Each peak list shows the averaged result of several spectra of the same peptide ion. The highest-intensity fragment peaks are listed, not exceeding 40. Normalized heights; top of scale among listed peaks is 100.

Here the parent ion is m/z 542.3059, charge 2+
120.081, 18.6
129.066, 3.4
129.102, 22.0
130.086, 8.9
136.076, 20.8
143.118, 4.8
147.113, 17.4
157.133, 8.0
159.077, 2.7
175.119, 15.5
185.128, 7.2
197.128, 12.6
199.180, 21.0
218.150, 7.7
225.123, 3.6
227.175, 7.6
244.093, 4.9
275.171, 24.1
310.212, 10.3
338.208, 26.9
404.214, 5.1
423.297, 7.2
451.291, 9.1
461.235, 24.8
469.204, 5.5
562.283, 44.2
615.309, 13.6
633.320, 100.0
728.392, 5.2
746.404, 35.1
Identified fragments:
147.113 y1+ +K
218.150 y2+ +A
275.171 y3+ +G
404.214 y4+ +E
461.235 y5+ +G
562.283 y6+ +T
633.320 y7+ +A
746.404 y8+ +I
225.123 b2+ +Q(-17.03)I
338.208 b3+ +I
451.291 b4+ +I
129.102 y1-H2O+
130.086 y1-NH3+
615.309 y7-H2O+
728.392 y8-H2O+
197.128 a2+
310.212 a3+
423.297 a4+
129.066 int. GA
157.133 int. IA-CO
159.077 int. TG
185.128 int. IA
199.180 int. II-CO
227.175 int. II
244.093 int. GEG
Sequences that fit:
  Q(-17.03)IIIATGEGAK | 0.99
Modified residues: cyclisation to pyroglutamate on Q1
Molecular formula: C48H82N12O16
Calculated mass: 1082.5972 Da
Matched intensity: 87%
Bonds covered: 9 of 10
From protein: Alkyl hydroperoxide reductase subunit F (ahpF, P35340)
Organism: Escherichia coli

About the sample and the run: Source species: Escherichia coli. The experiment used HCD for fragmentation.